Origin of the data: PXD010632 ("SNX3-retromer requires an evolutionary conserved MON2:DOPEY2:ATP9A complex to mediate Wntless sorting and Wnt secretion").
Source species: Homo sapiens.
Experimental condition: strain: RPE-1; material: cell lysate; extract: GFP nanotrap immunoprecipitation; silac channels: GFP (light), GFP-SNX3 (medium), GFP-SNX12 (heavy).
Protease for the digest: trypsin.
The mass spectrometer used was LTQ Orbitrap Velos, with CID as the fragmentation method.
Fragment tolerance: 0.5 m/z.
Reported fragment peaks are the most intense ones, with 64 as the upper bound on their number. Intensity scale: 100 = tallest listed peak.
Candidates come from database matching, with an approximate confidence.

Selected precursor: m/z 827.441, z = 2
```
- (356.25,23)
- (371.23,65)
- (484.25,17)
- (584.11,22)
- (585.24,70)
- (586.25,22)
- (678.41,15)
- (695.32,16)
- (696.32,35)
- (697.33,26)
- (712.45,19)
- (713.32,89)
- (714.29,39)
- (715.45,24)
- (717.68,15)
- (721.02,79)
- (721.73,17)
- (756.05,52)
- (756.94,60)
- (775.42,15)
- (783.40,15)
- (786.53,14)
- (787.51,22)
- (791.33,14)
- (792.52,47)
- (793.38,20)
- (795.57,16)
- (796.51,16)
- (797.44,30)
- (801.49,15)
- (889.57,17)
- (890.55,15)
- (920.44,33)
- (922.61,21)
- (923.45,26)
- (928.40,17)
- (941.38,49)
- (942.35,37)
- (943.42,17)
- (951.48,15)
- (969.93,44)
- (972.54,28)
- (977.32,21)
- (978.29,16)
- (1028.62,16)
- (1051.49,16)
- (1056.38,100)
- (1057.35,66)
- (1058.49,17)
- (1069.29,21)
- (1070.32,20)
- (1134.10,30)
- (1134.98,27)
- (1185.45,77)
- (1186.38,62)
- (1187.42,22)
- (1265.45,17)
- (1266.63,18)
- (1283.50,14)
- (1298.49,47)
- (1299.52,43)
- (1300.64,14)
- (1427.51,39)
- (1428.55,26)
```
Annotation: 371.23 is y3 +SEK[Label:13C(6)15N(2)]; 484.25 is y4 +I; 585.24 is y5 +T; 713.32 is y6 +Q; 941.38 is y8 +DI; 1056.38 is y9 +D; 1185.45 is y10 +E; 1298.49 is y11 +L; 1427.51 is y12 +E; 356.25 is b3 +ILE; 1069.29 is b9; 1283.50 is b11 +TI; 1051.49 is b9-18; 1266.63 is b11-17; 695.32 is y6-18 or b6-18; 923.45 is b8-18 or y8-18; 586.25 is y5 isotope; 714.29 is y6 isotope; 942.35 is y8 isotope; 1057.35 is y9 isotope; 1186.38 is y10 isotope; 1299.52 is y11 isotope; 1428.55 is y12 isotope
Peptide: ILELEDDIQTISEK[Label:13C(6)15N(2)]
Reliability: confident
Competing matches: none
PTMs: a heavy SILAC label on K14
Intensity explained: 50%
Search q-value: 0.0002
Protein match: Calcium-binding and coiled-coil domain-containing protein 1 (CALCOCO1, Q9P1Z2)
Location: 230-243
Taxon: Homo sapiens
Order not shown by the fragments: D7-I8, S12-K14